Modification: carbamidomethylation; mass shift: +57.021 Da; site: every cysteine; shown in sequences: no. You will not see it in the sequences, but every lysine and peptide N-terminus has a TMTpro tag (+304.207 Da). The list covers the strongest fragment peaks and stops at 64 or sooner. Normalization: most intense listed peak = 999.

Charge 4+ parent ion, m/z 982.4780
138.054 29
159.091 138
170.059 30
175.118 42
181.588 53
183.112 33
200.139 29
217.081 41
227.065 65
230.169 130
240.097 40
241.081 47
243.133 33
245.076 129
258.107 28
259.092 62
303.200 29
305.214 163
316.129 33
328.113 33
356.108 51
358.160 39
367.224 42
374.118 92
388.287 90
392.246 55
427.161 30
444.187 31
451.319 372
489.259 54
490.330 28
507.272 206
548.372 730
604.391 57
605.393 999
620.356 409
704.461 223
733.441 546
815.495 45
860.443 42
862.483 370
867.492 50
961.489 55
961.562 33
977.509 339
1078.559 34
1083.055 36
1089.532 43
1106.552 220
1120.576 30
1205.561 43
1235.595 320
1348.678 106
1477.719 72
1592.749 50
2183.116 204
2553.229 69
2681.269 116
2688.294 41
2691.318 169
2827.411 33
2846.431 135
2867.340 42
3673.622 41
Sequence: SDLIEDEELEDTGKGS(ph)EDEWEQVGPK (75%); or SDLIEDEELEDT(ph)GKGSEDEWEQVGPK (25%)
These differ only in where the modification sits.
From protein: Ubiquitin carboxyl-terminal hydrolase 10 (Usp10, P52479)
Taxon: Mus musculus
Fragment ions for the leading candidate: 159.091 imm. W; 217.081 int DT; 227.065 int ED-H2O; 240.097 int EQ-H2O; 241.081 int EE-H2O; 243.133 int IE; 245.076 int ED; 258.107 int EQ; 259.092 int EE; 303.200 y3(2+); 305.214 tag ion; 316.129 int EW; 356.108 int EDE-H2O; 358.160 int IED; 374.118 int EDE; 392.246 b1; 444.187 int WEQ; 451.319 y1; 489.259 b2-H2O; 490.330 int GK; 507.272 b2; 548.372 y2; 605.393 y3; 620.356 b3; 704.461 y4; 733.441 b4; 815.495 y5-NH3; 862.483 b5; 961.562 y6; 977.509 b6; 1078.559 a7; 1083.055 b14-H2O(2+); 1106.552 b7; 1120.576 b15(2+); 1235.595 b8; 1348.678 b9; 1477.719 b10; 1592.749 b11; 2183.116 b14; 2553.229 b18-H3PO4

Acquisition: Species sampled: Mus musculus. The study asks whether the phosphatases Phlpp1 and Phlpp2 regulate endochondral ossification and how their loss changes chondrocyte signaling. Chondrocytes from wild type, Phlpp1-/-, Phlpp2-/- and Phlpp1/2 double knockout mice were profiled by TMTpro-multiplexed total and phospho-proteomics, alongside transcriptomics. Peptides were generated by digestion with trypsin. Analysis was carried out on Orbitrap Fusion Lumos.